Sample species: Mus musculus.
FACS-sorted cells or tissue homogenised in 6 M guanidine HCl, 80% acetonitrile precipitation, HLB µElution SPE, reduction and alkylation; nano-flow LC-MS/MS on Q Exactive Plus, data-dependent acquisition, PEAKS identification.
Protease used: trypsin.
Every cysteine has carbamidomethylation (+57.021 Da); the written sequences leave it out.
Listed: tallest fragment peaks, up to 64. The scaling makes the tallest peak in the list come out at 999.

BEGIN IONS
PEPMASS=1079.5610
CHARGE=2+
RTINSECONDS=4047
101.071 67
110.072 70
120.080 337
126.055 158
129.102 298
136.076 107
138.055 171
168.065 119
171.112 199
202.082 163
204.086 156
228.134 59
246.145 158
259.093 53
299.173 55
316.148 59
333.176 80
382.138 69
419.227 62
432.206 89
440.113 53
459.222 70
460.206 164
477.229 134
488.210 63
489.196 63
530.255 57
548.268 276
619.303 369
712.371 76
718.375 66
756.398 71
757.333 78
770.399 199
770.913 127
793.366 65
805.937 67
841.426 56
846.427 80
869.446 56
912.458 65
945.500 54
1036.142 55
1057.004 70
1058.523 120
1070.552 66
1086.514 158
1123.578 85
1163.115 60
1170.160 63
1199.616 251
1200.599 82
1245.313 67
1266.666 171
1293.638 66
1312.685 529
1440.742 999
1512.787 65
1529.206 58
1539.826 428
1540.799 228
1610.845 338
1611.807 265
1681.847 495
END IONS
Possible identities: {"VAFTGSTEVGHLIQVAAGSSNL": "99%"}
Mods: none
Error: +0.4 ppm
Share of listed intensity explained: 63%
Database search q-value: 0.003
Protein match: Aldehyde dehydrogenase, mitochondrial (Aldh2, P47738)
Observed mass: 2157.107 Da
Specificity: one end was not made by the enzyme
Order not shown by the fragments: V1-A2, F3-T4, G5-E8, G10-H11, G18-S19, N21-L22
What each peak is: 246.15: y2; 333.18: y3; 477.23: y5; 548.27: y6; 619.30: y7; 718.38: y8; 846.43: y9; 1266.67: y13; 171.11: b2; 419.23: b4; 793.37: b8; 1086.51: b11; 1199.62: b12; 1312.69: b13; 1440.74: b14; 1539.83: b15; 770.40: b15++; 1610.85: b16; 805.94: b16++; 228.13: y2-H2O; 316.15: y3-NH3; 459.22: y5-H2O; 460.21: y5-NH3; 530.26: y6-H2O; 912.46: y19-NH3++; 712.37: b14-NH3++; 1058.52: a11; 1070.55: precursor-H2O++; 202.08: int. SN; 101.07: Q immonium; 110.07: H immonium; 120.08: F immonium